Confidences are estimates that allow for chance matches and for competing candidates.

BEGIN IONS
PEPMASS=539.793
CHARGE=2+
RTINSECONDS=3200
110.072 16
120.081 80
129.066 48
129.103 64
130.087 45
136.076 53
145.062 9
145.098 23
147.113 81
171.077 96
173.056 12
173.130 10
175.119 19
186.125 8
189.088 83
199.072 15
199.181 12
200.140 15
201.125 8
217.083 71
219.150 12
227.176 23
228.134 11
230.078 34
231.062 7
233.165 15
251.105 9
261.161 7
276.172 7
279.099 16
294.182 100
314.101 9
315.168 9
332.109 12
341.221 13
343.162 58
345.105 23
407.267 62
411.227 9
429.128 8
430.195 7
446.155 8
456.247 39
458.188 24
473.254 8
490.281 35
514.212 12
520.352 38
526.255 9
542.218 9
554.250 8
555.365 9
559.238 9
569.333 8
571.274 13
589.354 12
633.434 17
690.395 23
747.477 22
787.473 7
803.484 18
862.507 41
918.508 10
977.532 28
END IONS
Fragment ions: y(1) (147.113), y(2) (294.182), y(3) (407.267), y(4) (520.352), y(5) (633.434), y(6) (747.477), y(7) (862.507), y(8) (977.532), b(2) (217.083), b(3) (332.109), b(4) (446.155), b(5) (559.238), y(1)-H2O (129.103), y(1)-NH3 (130.087), y(2)-H2O (276.172), b(2)-H2O (199.072), b(3)-H2O (314.101), b(4)-NH3 (429.128), a(2) (189.088), LL-CO internal (199.181), NL-CO internal (200.140), LL internal (227.176), NL internal (228.134), DN internal (230.078), DD internal (231.062), LF-CO internal (233.165), LF internal (261.161), NLL internal (341.221), DNL internal (343.162), DDN internal (345.105), DNLL internal (456.247), DDNL internal (458.188), immonium F (120.081)
Leading candidate: TDDNLLLFK (very strong, 99%)
PTMs: none
Monoisotopic mass: 1077.5706 Da
Explained intensity: 67%
Bond coverage: 8 of 8
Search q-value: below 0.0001
Precursor neutral mass: 1077.571 Da
Order not fixed by the main ion series: none

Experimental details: Proteins were cut into peptides with trypsin. Precursors were fragmented using HCD.